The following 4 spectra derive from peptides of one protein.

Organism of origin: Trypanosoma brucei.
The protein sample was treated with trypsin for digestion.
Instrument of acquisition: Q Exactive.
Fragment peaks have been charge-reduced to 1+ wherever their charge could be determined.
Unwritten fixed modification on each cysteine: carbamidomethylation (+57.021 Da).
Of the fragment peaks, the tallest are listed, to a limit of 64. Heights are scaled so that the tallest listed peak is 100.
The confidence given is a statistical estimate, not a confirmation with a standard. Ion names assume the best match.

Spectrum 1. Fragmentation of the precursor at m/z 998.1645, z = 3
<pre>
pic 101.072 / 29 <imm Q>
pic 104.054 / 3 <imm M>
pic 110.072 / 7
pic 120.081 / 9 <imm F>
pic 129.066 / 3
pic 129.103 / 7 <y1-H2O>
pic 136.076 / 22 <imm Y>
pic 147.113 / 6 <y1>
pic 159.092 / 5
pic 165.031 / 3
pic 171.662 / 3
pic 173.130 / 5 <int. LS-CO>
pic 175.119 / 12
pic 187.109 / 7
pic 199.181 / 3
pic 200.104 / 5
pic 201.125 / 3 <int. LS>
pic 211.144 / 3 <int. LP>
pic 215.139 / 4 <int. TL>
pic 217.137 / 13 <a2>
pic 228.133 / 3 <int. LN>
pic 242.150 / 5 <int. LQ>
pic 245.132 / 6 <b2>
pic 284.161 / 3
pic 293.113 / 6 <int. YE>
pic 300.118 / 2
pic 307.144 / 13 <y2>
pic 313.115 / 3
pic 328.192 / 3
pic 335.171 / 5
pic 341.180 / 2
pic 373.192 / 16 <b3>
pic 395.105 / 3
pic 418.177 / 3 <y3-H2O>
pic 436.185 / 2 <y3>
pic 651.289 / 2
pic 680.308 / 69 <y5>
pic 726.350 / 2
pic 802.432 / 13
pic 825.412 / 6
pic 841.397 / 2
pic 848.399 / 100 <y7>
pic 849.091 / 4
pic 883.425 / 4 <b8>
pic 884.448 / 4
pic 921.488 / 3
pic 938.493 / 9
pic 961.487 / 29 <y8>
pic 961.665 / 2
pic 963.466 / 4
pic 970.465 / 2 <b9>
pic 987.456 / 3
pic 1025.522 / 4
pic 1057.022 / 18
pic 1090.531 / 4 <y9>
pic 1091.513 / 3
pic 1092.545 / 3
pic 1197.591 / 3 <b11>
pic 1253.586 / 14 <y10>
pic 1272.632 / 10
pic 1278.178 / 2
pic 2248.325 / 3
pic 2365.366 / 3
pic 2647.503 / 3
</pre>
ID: MLQPGDQLSLNLSTLQYELPAPFECK [0.99]

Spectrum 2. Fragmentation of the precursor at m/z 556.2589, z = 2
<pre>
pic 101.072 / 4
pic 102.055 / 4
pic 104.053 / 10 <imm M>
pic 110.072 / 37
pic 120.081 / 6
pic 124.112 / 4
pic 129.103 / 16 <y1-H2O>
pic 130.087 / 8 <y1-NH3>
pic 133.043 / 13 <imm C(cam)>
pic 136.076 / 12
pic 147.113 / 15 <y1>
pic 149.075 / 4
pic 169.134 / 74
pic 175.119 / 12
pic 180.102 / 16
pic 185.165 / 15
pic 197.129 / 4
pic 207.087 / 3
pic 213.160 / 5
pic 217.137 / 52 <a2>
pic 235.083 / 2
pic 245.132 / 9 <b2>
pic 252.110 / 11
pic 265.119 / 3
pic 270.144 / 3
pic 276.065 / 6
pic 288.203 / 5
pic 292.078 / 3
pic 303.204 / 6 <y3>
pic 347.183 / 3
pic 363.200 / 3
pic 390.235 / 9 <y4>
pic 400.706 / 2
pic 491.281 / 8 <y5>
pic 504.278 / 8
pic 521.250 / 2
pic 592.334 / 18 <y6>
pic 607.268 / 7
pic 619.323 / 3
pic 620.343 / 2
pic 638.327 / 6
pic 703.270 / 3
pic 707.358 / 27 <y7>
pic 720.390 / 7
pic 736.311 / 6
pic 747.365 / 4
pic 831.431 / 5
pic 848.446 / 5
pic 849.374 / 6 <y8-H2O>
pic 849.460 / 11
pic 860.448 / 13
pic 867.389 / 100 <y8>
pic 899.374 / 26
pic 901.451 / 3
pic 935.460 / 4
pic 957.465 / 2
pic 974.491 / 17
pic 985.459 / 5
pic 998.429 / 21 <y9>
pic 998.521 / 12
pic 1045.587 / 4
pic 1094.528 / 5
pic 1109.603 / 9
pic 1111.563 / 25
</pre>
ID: LMCDTTSGVK [0.99]

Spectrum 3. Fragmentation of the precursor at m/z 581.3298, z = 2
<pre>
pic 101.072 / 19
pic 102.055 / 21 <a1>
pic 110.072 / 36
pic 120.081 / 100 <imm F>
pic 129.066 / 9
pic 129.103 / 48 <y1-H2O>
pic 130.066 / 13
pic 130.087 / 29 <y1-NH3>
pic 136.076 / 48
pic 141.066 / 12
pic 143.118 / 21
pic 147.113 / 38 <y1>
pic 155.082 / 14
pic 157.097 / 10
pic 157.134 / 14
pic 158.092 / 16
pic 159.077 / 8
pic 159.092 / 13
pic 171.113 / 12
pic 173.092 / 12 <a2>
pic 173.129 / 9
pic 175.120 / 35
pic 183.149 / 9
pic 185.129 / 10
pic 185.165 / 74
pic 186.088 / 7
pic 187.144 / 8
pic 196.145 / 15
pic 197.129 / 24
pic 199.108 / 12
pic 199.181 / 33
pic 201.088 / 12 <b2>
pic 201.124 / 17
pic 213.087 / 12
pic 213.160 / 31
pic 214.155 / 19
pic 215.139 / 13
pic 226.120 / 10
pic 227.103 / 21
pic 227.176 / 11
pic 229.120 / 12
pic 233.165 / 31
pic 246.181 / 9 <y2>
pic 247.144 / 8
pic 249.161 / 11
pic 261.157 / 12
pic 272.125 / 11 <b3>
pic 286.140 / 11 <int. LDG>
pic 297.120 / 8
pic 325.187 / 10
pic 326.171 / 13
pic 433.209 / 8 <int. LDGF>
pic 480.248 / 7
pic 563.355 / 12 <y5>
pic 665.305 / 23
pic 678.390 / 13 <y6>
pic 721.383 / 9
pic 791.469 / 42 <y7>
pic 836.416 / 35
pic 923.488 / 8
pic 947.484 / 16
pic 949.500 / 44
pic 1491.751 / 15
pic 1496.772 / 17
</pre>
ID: EAAVLDGFLVK [0.99]

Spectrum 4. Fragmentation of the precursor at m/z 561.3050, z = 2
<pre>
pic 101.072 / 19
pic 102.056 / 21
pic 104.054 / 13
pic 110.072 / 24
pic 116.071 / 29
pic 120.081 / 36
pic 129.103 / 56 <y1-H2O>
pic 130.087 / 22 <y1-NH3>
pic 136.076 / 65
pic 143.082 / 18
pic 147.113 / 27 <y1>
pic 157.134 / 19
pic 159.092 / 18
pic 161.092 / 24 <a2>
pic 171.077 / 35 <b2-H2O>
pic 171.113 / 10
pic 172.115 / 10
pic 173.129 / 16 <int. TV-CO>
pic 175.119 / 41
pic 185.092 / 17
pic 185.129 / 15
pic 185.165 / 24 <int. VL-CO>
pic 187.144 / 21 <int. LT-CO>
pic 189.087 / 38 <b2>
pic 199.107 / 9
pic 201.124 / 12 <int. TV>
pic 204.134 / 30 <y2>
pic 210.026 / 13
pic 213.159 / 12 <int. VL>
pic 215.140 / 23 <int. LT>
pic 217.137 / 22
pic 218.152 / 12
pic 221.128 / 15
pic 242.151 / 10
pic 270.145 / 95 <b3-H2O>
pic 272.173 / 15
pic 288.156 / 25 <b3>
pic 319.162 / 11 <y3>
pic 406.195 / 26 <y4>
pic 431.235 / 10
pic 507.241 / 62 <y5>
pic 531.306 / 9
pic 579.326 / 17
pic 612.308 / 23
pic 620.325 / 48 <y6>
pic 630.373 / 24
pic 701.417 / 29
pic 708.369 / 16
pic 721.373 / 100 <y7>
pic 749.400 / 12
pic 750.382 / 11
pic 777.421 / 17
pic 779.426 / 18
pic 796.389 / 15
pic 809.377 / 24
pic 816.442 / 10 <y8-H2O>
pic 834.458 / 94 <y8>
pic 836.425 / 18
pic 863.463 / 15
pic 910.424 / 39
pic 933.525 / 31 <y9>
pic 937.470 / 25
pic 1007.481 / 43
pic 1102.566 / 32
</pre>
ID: STVLTLTSDGK [0.99]

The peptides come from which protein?
SET domain-containing protein (Tb09.211.1620, Q38DZ4).

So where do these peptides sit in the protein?
STVLTLTSDGK (282-292), MLQPGDQLSLNLSTLQYELPAPFECK (345-370), LMCDTTSGVK (591-600), EAAVLDGFLVK (699-709).

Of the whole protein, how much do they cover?
58 of the 1449 residues, or 4%.